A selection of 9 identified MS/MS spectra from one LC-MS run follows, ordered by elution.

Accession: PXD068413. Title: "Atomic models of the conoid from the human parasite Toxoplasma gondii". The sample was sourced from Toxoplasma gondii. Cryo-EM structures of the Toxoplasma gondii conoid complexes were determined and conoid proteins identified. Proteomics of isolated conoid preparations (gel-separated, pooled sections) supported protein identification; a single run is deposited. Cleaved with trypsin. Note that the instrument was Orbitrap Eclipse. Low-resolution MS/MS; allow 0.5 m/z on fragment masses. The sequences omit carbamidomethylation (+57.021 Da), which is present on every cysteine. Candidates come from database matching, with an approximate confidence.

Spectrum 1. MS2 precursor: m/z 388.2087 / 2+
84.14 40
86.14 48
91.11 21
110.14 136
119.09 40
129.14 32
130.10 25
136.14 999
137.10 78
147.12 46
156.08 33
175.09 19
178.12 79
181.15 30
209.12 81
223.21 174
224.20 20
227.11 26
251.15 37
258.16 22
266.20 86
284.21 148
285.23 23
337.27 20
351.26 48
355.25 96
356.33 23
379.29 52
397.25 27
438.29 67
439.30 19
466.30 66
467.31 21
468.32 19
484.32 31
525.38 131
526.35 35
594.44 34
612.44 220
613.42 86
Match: YSGIAHK
Certainty: high
Runners-up: -
PTMs: none
Assignments: 86.14 -> Imm-L/I | 110.14 -> Imm-H | 129.14 -> y1-H2O | 147.12 -> y1 | 223.21 -> a2 | 251.15 -> b2 | 266.20 -> y2-H2O | 284.21 -> y2 | 337.27 -> y3-H2O | 355.25 -> y3 | 356.33 -> y3 13C | 379.29 -> p-H2O^2+ | 525.38 -> y5 | 526.35 -> y5 13C | 594.44 -> y6-H2O | 612.44 -> y6 | 613.42 -> y6 13C

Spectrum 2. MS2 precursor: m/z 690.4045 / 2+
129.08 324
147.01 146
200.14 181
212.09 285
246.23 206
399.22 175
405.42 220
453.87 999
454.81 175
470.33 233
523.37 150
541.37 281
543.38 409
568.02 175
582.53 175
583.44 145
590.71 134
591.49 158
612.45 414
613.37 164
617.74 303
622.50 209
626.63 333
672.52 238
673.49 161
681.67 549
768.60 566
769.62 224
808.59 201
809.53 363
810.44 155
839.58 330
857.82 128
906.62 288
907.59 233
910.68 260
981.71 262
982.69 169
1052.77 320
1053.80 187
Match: KAQAAAAPKPAEVK
Certainty: high
Runners-up: -
PTMs: none
Assignments: 200.14 -> b2 | 246.23 -> y2 | 399.22 -> b4 | 470.33 -> b5 | 523.37 -> b6-H2O | 541.37 -> b6 | 543.38 -> y5 | 568.02 -> b12^2+ | 612.45 -> b7 | 613.37 -> b7 13C | 626.63 -> y13^2+ | 681.67 -> p-H2O^2+ | 768.60 -> y7 | 769.62 -> y7 13C | 839.58 -> y8 | 906.62 -> a10 | 910.68 -> y9 | 981.71 -> y10 | 982.69 -> y10 13C | 1052.77 -> y11 | 1053.80 -> y11 13C

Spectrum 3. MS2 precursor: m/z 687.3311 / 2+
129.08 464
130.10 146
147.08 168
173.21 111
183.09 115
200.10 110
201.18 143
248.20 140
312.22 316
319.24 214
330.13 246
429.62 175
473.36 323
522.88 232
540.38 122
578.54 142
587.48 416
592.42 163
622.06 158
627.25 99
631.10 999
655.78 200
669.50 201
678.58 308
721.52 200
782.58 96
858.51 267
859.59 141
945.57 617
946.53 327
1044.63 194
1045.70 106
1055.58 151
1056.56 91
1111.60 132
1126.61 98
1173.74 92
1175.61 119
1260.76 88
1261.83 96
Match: ISEVSHETGDATK
Certainty: high
Runners-up: -
PTMs: none
Assignments: 129.08 -> y1-H2O | 147.08 -> y1 | 173.21 -> a2 | 183.09 -> b2-H2O | 201.18 -> b2 | 248.20 -> y2 | 312.22 -> b3-H2O | 319.24 -> y3 | 330.13 -> b3 | 473.36 -> y9^2+ or y5-H2O | 522.88 -> y10^2+ | 578.54 -> y11-H2O^2+ | 587.48 -> y11^2+ | 592.42 -> y6 | 622.06 -> y12-H2O^2+ | 631.10 -> y12^2+ | 678.58 -> p-H2O^2+ | 721.52 -> y7 | 782.58 -> b7 | 858.51 -> y8 | 859.59 -> y8 13C | 945.57 -> y9 | 946.53 -> y9 13C | 1044.63 -> y10 | 1045.70 -> y10 13C | 1055.58 -> b10 | 1056.56 -> b10 13C | 1126.61 -> b11 | 1173.74 -> y11 | 1260.76 -> y12

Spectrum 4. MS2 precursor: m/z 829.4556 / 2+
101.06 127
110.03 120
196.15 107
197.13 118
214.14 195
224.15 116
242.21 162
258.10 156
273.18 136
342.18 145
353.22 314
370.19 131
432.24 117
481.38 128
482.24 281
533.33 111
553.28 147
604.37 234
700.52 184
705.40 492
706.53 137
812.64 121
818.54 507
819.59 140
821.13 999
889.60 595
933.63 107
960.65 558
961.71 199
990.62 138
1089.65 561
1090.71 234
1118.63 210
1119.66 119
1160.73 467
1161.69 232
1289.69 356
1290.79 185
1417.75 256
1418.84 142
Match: ILDVVGAGPEGAPAHVR
Certainty: fairly high
Runners-up: -
PTMs: none
Assignments: 110.03 -> Imm-H | 342.18 -> b3 | 482.24 -> y4 | 933.63 -> y9 or b10-H2O | 990.62 -> y10 | 1118.63 -> y12 | 1119.66 -> y12 13C

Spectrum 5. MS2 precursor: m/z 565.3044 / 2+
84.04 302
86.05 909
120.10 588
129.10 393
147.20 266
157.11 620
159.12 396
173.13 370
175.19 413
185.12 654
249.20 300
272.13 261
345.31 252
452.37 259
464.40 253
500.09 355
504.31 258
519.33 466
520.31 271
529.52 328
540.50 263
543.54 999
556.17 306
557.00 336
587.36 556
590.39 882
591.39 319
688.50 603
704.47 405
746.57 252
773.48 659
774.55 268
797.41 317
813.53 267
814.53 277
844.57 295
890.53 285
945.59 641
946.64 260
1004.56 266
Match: IATAWSEVPR
Certainty: high
Runners-up: -
PTMs: none
Assignments: 157.11 -> a2 or y1-H2O | 159.12 -> Imm-W | 175.19 -> y1 | 185.12 -> b2 | 272.13 -> y2 | 464.40 -> y8-H2O^2+ | 543.54 -> b5 | 556.17 -> p-H2O^2+ | 587.36 -> y5 | 773.48 -> y6 | 774.55 -> y6 13C | 844.57 -> y7 | 945.59 -> y8 | 946.64 -> y8 13C

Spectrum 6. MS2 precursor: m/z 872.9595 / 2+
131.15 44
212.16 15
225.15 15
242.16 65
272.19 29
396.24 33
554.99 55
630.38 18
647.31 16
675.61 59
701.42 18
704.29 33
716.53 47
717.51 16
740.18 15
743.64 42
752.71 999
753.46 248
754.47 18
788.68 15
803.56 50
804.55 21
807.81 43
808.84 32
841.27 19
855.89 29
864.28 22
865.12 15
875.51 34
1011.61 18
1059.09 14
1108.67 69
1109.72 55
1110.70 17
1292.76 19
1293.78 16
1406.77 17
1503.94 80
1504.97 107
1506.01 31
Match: LQPGGPSPHASPFSLPR
Certainty: high
Runners-up: -
PTMs: none
Assignments: 225.15 -> b2-NH3 | 242.16 -> b2 | 272.19 -> y2 | 396.24 -> b4 | 675.61 -> y13^2+ | 704.29 -> y14^2+ | 743.64 -> y15-H2O^2+ | 752.71 -> y15^2+ | 803.56 -> y7 | 804.55 -> y7 13C | 864.28 -> p-H2O^2+ | 1503.94 -> y15

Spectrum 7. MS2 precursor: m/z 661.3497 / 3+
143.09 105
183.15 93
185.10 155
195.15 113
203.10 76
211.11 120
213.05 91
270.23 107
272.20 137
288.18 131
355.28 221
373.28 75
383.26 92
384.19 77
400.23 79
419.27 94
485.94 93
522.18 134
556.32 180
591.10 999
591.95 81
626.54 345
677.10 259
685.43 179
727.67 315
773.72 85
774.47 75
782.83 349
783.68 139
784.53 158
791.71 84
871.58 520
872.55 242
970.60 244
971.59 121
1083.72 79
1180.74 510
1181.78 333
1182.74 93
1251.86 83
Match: ETGLQTTAPLVSVEHFPR
Certainty: high
Runners-up: -
PTMs: none
Assignments: 203.10 -> a2 | 270.23 -> b3-H2O | 272.20 -> y2 | 288.18 -> b3 | 373.28 -> a4 | 383.26 -> b4-H2O | 419.27 -> y3 | 485.94 -> y8^2+ | 556.32 -> y4 or b11^2+ | 591.10 -> y10^2+ | 626.54 -> y11^2+ | 677.10 -> y12^2+ | 685.43 -> y5 | 727.67 -> y13^2+ | 773.72 -> b15-H2O^2+ | 782.83 -> b15^2+ | 784.53 -> y6 | 791.71 -> y14^2+ | 871.58 -> y7 | 872.55 -> y7 13C | 970.60 -> y8 | 971.59 -> y8 13C | 1083.72 -> y9 | 1180.74 -> y10 | 1181.78 -> y10 13C | 1251.86 -> y11

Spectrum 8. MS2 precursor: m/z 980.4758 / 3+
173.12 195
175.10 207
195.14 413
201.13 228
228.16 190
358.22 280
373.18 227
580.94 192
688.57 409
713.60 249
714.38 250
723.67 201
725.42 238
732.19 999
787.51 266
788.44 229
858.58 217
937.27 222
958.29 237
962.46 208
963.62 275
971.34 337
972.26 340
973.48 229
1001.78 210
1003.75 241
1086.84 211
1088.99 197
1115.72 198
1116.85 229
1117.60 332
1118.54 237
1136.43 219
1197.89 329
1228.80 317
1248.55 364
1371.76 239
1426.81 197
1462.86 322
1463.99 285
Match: AESSATCGGLDSLLDPHGSLLDAQNLAAR
Certainty: fairly high
Runners-up: -
PTMs: only the fixed ones
Assignments: 173.12 -> a2 | 175.10 -> y1 | 201.13 -> b2 | 228.16 -> y2-H2O | 725.42 -> y7-H2O | 732.19 -> y14^2+ | 858.58 -> y8 | 937.27 -> y18-H2O^2+ | 971.34 -> y9 | 1003.75 -> y19^2+ | 1088.99 -> y21^2+ | 1136.43 -> b12 | 1228.80 -> y12 | 1462.86 -> y14 | 1463.99 -> y14 13C

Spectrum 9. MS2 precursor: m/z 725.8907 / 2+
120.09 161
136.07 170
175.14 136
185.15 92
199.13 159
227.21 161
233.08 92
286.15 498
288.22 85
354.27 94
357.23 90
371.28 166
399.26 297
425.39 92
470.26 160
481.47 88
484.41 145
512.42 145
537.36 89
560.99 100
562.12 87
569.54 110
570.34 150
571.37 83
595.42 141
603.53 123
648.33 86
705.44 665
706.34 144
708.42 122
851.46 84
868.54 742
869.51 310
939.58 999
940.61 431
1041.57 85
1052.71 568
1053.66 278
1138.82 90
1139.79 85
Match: GDLLLAYGSCLLR
Certainty: high
Runners-up: -
PTMs: only the fixed ones
Assignments: 136.07 -> Imm-Y | 175.14 -> y1 | 286.15 -> b3 | 288.22 -> y2 | 371.28 -> a4 | 399.26 -> b4 | 470.26 -> y8^2+ | 484.41 -> a5 | 512.42 -> b5 | 648.33 -> y5 | 705.44 -> y6 | 706.34 -> y6 13C | 851.46 -> y7-NH3 | 868.54 -> y7 | 869.51 -> y7 13C | 939.58 -> y8 | 940.61 -> y8 13C | 1052.71 -> y9 | 1053.66 -> y9 13C